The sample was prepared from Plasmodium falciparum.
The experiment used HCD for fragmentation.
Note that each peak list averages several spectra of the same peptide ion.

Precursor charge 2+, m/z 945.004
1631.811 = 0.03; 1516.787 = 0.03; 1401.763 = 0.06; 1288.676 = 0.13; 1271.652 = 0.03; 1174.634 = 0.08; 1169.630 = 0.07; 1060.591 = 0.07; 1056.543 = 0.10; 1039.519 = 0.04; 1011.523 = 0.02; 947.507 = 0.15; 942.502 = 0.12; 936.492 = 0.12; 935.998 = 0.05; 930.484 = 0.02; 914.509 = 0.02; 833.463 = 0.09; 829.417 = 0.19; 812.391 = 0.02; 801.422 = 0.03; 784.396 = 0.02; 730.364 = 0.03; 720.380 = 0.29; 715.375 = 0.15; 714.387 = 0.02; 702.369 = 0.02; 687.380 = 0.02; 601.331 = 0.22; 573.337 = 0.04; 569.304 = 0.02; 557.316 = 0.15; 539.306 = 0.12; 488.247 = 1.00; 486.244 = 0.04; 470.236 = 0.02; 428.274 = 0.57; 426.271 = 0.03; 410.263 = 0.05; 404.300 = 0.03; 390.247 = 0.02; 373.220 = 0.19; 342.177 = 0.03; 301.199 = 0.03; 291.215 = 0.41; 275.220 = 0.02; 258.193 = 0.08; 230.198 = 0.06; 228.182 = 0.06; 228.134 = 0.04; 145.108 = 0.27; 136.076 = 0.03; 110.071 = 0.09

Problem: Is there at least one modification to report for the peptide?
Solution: Yes, the peptide has an iTRAQ 4-plex tag on the N-terminus and an iTRAQ 4-plex tag on K13.

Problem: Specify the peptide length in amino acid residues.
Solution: Peptide length = 13 residues.

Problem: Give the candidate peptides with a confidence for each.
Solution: {"(itraq4)-IDDINNLNIYEHK(itraq4)": "very strong"}

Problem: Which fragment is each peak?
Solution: 110.071 = Imm-H, 136.076 = Imm-Y, 145.108 = tag ion, 228.134 = IN internal, 230.198 = a_1, 258.193 = b_1, 291.215 = y_1, 342.177 = INN internal, 373.220 = b_2, 410.263 = y_2-H2O, 428.274 = y_2, 470.236 = b_3-H2O, 488.247 = b_3, 539.306 = y_3-H2O, 557.316 = y_3, 573.337 = a_4, 601.331 = b_4, 687.380 = a_5, 702.369 = y_4-H2O, 715.375 = b_5, 720.380 = y_4, 801.422 = a_6, 812.391 = b_6-NH3, 829.417 = b_6, 833.463 = y_5, 914.509 = a_7, 930.484 = y_6-NH3, 935.998 = precursor-H2O²⁺, 936.492 = precursor-NH3²⁺, 942.502 = b_7, 947.507 = y_6, 1039.519 = b_8-NH3, 1056.543 = b_8, 1060.591 = y_7, 1169.630 = b_9, 1174.634 = y_8, 1271.652 = y_9-NH3, 1288.676 = y_9, 1401.763 = y_10, 1516.787 = y_11, 1631.811 = y_12

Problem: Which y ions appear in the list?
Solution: y1, y2, y3, y4, y5, y6, y7, y8, y9, y10, y11 and y12.

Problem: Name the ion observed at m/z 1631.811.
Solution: m/z 1631.811 is identified as y_12, representing the last 12 residues (DDINNLNIYEHK), charge 1+.